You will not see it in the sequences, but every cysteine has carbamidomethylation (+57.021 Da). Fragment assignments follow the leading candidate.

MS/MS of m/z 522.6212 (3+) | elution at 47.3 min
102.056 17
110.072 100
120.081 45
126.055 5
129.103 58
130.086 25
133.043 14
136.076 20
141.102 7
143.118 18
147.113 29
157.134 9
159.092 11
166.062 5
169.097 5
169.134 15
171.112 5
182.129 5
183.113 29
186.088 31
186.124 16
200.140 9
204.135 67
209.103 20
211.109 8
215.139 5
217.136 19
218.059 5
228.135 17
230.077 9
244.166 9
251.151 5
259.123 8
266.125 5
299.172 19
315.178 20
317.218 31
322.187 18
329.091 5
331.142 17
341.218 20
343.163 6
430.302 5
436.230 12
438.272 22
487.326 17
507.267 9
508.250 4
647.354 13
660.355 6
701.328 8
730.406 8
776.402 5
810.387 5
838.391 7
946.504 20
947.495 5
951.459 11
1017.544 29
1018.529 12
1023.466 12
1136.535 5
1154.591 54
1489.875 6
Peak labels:
- imm. E, 102.056
- imm. H, 110.072
- y1-H2O+, 129.103
- y1-NH3+, 130.086
- imm. C(cam), 133.043
- internal GL-CO, 143.118
- y1+, 147.113
- internal GL, 171.112
- internal NA, 186.088
- y2-H2O+, 186.124
- a2+, 200.140
- y2+, 204.135
- internal HA, 209.103
- b2-NH3+, 211.109
- internal CG, 218.059
- b2+, 228.135
- y5++, 244.166
- internal IH, 251.151
- internal HAG, 266.125
- b3+, 299.172
- y3+, 317.218
- internal AIH, 322.187
- internal CGL, 331.142
- internal GLLG, 341.218
- y4+, 430.302
- internal NAIH, 436.230
- y5+, 487.326
- y6+, 647.354
- b7-NH3+, 660.355
- y7+, 776.402
- y9+, 946.504
- y10+, 1017.544
- y11+, 1154.591
Rank 1: INAIHAGLECGLLGK
Reliability: 0.99
Lower-ranked matches: none close
PTMs: only the fixed ones
Matched intensity: 68%
Backbone bonds with an ion: 12 of 14
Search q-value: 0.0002
Protein: Cytosol non-specific dipeptidase (TPE_1481, S6A3Z7)
Neutral mass: 1564.842 Da

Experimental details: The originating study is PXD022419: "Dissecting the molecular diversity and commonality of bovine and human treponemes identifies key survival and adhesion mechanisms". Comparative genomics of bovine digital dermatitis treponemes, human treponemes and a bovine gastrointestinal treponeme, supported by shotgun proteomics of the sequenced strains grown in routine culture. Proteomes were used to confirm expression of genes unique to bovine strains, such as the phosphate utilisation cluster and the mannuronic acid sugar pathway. Experimental condition: organism: Treponema pedis; material: cell pellet. Cleaved with trypsin. The instrument used was Q Exactive.